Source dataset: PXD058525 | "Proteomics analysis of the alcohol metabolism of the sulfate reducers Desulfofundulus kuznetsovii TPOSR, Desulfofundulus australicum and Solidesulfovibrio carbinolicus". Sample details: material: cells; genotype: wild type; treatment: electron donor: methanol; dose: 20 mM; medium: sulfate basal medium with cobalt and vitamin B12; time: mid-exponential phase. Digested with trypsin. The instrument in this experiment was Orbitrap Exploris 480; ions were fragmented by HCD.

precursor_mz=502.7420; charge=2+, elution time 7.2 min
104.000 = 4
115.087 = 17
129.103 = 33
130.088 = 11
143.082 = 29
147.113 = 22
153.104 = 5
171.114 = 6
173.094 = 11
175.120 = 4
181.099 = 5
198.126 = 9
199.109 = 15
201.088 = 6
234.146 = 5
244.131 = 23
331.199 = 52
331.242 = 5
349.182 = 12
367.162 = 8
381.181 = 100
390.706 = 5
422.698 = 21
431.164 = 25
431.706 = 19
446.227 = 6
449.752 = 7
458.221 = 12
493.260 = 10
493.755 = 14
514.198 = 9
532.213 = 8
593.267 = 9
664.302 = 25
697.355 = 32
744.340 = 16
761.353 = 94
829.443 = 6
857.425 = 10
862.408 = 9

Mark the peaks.
m/z 115.087: a2
m/z 129.103: y1-H2O
m/z 130.088: y1-NH3
m/z 143.082: b2
m/z 147.113: y1
m/z 171.114: int. TP-CO
m/z 173.094: int. AT
m/z 181.099: int. TP-H2O
m/z 199.109: int. TP
m/z 234.146: y2
m/z 244.131: b3
m/z 331.199: y3
m/z 349.182: y7-CH4SO^2+
m/z 381.181: y7^2+
m/z 422.698: y8-H2O^2+
m/z 431.164: int. PAM[+15.9949]D
m/z 431.706: y8^2+
m/z 446.227: y4
m/z 458.221: y9-H2O^2+
m/z 593.267: y5
m/z 664.302: y6
m/z 697.355: y7-CH4SO
m/z 761.353: y7
m/z 862.408: y8

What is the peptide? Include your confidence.
- AATPAM[+15.9949]DPSK (firm, 99%)

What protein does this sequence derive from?
Transcriptional regulator (C3Y92_16145, A0A4P6HN57, Solidesulfovibrio carbinolicus), residues 50 to 59.

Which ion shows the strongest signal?
That's y7^2+ at m/z 381.181, in other words the last 7 residues (PAMDPSK), charge 2+.

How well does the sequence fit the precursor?
The m/z should be 502.7395 in theory, so the error is +5.0 ppm.

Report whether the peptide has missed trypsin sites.
Count: 0.